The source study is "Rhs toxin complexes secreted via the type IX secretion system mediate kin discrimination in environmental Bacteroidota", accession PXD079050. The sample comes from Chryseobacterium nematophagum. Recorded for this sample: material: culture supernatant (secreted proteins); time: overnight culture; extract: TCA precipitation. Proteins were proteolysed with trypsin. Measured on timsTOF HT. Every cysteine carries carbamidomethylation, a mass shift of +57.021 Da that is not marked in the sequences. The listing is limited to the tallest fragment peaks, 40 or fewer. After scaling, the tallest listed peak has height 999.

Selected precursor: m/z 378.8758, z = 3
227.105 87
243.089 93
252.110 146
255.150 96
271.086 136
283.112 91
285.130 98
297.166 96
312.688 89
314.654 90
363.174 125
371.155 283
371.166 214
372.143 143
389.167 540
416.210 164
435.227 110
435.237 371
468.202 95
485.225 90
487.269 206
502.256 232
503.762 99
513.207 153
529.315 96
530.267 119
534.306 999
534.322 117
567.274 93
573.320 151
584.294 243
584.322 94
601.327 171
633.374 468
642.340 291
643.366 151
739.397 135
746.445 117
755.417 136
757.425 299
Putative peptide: NHHIVVYPR
Certainty: 0.99
Modifications: none | Calculated mass: 1133.6094 Da | Mass error: -3.4 ppm | Cleavages seen: 5 of 8 | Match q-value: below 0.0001 | Taxon: Chryseobacterium nematophagum | Neutral mass: 1133.606 Da
Peak identities:
227.105 87 n/a
243.089 93 n/a
252.110 146 b_2+
255.150 96 y_2-NH3+
271.086 136 n/a
283.112 91 n/a
285.130 98 n/a
297.166 96 n/a
312.688 89 n/a
314.654 90 n/a
363.174 125 n/a
371.155 283 b_3-H2O+
371.166 214 n/a
372.143 143 b_3-NH3+
389.167 540 b_3+
416.210 164 n/a
435.227 110 n/a
435.237 371 y_3+
468.202 95 n/a
485.225 90 b_4-NH3+
487.269 206 n/a
502.256 232 b_4+
503.762 99 n/a
513.207 153 n/a
529.315 96 n/a
530.267 119 n/a
534.306 999 y_4+
534.322 117 n/a
567.274 93 n/a
573.320 151 n/a
584.294 243 b_5-NH3+
584.322 94 n/a
601.327 171 b_5+
633.374 468 y_5+
642.340 291 n/a
643.366 151 n/a
739.397 135 n/a
746.445 117 n/a
755.417 136 n/a
757.425 299 n/a